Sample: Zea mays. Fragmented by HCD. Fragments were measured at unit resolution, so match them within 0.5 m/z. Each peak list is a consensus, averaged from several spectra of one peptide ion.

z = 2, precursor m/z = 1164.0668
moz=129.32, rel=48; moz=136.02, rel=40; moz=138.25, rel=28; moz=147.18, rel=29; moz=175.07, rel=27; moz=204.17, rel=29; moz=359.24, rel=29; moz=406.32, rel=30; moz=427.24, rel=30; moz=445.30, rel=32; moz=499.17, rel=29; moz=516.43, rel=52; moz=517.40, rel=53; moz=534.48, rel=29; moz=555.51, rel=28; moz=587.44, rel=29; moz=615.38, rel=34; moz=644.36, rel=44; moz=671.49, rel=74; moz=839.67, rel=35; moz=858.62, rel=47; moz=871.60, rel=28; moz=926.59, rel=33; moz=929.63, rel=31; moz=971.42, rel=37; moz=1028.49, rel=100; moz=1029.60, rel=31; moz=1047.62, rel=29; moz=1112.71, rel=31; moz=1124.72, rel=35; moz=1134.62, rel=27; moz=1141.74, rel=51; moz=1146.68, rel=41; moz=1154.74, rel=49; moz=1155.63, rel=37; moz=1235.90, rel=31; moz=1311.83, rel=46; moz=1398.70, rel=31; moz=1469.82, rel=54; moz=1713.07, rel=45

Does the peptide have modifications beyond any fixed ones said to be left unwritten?
Modifications to report: none.

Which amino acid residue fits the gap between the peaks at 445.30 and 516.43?
Delta = 71.13; match: alanine (A) (residue mass 71.04).

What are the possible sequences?
DLDTAVNEASGLIGNWHQTTGK
Match confidence: 0.99
Also possible: none in contention

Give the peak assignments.
129.32  y1-H2O
147.18  y1
204.17  y2
406.32  y4
427.24  b4-H2O
445.30  b4
516.43  b5
534.48  y5
587.44  a6
615.38  b6
671.49  y6
858.62  b8
929.63  b9
971.42  y8
1028.49  y9
1029.60  y9+i
1141.74  y10
1154.74  prec-H2O²⁺
1311.83  y12
1398.70  y13
1469.82  y14
1713.07  y16

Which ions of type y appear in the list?
y1, y2, y4, y5, y6, y8, y9, y10, y12, y13, y14 and y16.